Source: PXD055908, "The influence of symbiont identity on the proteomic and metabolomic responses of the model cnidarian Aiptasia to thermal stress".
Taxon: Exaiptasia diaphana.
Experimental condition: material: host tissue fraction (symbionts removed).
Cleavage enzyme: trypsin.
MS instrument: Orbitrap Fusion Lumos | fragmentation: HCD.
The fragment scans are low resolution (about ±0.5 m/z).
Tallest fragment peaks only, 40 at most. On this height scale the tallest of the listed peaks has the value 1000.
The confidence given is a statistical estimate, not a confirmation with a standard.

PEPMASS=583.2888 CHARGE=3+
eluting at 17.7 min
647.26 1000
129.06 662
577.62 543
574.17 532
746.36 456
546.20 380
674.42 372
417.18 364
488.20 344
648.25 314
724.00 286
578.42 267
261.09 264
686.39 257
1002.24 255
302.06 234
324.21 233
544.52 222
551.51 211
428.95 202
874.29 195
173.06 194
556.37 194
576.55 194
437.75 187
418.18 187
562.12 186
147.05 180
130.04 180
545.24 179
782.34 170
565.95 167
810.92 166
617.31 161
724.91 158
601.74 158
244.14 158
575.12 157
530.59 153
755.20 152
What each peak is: 417.18 = y3, 546.20 = y4, 647.26 = y5, 324.21 = y5^2+, 746.36 = y6, 488.20 = y8^2+, 674.42 = y11^2+, 724.00 = y12^2+, 173.06 = b2, 302.06 = b3, 874.29 = b8, 1002.24 = b9, 551.51 = b10^2+, 755.20 = b7-18, 437.75 = b8^2+ or y7^2+, 648.25 = y5 iso1
Candidate: DGEVKEDTQVTENKR
Estimated confidence: confident, 99%
Modified residues: none
Elemental formula: C70H118N22O30
Mass error: +3.5 ppm
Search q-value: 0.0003
Residues whose order the peaks leave open: D1-G2, K5-D7, N13-R15